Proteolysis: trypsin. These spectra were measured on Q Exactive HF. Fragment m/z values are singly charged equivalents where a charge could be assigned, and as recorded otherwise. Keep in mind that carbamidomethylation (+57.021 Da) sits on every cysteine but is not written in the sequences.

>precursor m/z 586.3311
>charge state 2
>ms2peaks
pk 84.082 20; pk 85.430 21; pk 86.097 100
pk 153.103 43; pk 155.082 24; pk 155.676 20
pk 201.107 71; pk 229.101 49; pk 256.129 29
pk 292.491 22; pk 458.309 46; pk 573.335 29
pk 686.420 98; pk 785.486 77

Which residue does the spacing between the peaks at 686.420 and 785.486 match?
The peaks are 99.066 apart, matching valine (V) with residue mass 99.068.

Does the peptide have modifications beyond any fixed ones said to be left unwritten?
No modifications to list.

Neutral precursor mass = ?
The m/z less the proton mass (1.00728), all multiplied by 2, is 1170.648 Da.

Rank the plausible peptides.
TGPMVLDALVR (almost certain, 99%)

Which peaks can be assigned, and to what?
458.31 is y(4); 573.34 is y(5); 686.42 is y(6); 785.49 is y(7); 256.13 is b(3); 155.08 is internal GP; 201.11 is internal PM-CO; 229.10 is internal PM; 86.10 is imm. L/I